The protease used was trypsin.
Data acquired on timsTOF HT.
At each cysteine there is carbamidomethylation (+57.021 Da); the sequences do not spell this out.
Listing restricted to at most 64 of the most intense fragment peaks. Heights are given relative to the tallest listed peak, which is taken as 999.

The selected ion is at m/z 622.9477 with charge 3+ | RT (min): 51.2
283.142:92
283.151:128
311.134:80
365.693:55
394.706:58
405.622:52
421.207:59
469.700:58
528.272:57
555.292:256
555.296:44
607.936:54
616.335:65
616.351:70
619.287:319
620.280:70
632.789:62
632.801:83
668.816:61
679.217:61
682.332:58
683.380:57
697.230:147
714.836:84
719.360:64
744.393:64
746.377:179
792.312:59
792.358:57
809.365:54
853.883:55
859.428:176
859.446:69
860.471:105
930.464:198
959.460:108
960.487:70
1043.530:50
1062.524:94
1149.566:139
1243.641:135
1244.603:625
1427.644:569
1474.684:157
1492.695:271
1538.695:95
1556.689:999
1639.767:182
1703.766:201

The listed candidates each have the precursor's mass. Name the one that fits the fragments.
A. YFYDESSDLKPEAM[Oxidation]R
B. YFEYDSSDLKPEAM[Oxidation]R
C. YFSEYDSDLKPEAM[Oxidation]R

B

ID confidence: strong, 95%
Fragment assignments: 283.142 (a(2)) | 311.134 (b(2)) | 555.292 (y(5)-CH4SO) | 619.287 (y(5)) | 632.801 (y(11) 2+) | 683.380 (y(6)-CH4SO) | 860.471 (y(7)) | 1062.524 (y(9)) | 1149.566 (y(10)) | 1427.644 (y(12)) | 1492.695 (y(13)-CH4SO) | 1538.695 (y(13)-H2O) | 1556.689 (y(13)) | 1639.767 (y(14)-CH4SO) | 1703.766 (y(14))